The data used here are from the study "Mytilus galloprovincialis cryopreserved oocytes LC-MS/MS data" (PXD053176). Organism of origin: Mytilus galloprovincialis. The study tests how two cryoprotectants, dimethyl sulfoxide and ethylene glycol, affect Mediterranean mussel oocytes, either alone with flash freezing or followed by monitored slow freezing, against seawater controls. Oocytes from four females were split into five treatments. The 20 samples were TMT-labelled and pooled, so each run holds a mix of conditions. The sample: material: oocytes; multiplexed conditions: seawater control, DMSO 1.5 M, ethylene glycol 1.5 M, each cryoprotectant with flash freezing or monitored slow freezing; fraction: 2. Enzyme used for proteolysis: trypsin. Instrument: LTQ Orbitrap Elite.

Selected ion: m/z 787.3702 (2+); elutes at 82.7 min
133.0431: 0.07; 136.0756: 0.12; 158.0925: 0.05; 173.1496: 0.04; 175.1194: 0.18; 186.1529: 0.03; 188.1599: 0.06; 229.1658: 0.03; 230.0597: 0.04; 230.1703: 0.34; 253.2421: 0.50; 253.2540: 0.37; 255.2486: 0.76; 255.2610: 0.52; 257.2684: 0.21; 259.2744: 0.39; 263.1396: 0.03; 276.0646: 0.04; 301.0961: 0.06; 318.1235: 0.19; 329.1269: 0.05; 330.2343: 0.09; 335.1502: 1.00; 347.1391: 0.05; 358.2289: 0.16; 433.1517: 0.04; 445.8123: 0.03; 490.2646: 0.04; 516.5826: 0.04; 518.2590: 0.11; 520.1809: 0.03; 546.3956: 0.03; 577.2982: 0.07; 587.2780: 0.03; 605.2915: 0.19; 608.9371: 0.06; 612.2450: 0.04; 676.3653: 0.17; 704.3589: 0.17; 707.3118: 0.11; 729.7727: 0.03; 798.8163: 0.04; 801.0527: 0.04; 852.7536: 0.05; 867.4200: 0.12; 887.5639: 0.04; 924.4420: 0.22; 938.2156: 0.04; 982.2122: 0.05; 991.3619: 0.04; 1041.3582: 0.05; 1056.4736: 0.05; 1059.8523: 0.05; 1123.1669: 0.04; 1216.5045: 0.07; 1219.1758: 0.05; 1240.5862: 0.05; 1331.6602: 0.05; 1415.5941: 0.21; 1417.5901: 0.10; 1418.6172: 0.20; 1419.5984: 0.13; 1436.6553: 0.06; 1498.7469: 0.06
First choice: (tmt)-QC(cam)SVYGISDC(cam)R
Estimated confidence: 99%
Modified residues: a TMT 6/10/11-plex tag on the N-terminus, carbamidomethylation on C2 and carbamidomethylation on C10; Error: +2.0 ppm; Bond coverage: 8 of 10; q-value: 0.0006; From protein: Aminomethyltransferase (MGAL_10B086367, A0A8B6FVJ7); Position in protein: 207-217; Taxon: Mytilus galloprovincialis; Order not fixed by the main ion series: I7-D9
Ions assigned: imm. C(cam) 133.0431; imm. Y 136.0756; y1-NH3 158.0925; y1 175.1194; intact tag 230.1703; y2-NH3 318.1235; internal-C(cam)SV-H2O 329.1269; a1 330.2343; y2 335.1502; internal-C(cam)SV 347.1391; b1 358.2289; y3-NH3 433.1517; a2 490.2646; b2 518.2590; y4-NH3 520.1809; a3 577.2982; b3-H2O 587.2780; b3 605.2915; a4 676.3653; b4 704.3589; y6 707.3118; b5 867.4200; b6 924.4420; y9 1056.4736; y10 1216.5045